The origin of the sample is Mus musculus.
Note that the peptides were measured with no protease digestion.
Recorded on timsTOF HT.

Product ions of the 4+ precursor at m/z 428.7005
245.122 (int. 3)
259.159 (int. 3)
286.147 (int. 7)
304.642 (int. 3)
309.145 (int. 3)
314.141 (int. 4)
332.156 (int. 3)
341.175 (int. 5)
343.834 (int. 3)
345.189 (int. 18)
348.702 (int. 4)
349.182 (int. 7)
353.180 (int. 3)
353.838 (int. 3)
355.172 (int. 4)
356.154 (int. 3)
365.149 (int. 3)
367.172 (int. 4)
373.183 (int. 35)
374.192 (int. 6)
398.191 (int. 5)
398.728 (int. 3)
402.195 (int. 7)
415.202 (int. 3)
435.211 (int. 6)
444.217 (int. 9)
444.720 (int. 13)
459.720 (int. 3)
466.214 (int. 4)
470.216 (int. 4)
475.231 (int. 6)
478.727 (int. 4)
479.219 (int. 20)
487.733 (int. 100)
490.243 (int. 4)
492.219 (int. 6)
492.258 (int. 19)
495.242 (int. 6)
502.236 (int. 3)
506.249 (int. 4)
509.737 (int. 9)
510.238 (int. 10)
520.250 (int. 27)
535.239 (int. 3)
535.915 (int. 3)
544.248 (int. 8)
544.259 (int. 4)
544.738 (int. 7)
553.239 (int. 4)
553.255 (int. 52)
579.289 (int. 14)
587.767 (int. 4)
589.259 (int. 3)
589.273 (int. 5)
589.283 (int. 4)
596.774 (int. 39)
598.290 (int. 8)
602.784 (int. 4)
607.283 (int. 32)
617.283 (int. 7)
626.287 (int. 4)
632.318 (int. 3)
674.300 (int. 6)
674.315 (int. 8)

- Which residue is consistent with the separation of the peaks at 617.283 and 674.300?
  The match is glycine (G): gap 57.017, residue mass 57.021.

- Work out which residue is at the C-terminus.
  Serine (S).

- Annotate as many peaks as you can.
  y2-NH3 245.122, b2 286.147, y5²⁺ 309.145, y3-NH3 332.156, a3 345.189, y3 349.182, b3-H2O 355.172, b3-NH3 356.154, b3 373.183, y9-H2O²⁺ 478.727, y9-NH3²⁺ 479.219, y9²⁺ 487.733, a4 492.258, b4-H2O 502.236, b4 520.250, y10-H2O²⁺ 544.248, y10-NH3²⁺ 544.738, y10²⁺ 553.255, a5 579.289, y11-H2O²⁺ 587.767, b5-H2O 589.273, y11²⁺ 596.774, b5 607.283, y5 617.283, y6 674.300

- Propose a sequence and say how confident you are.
    RESFSMGSRGHMSRS	99%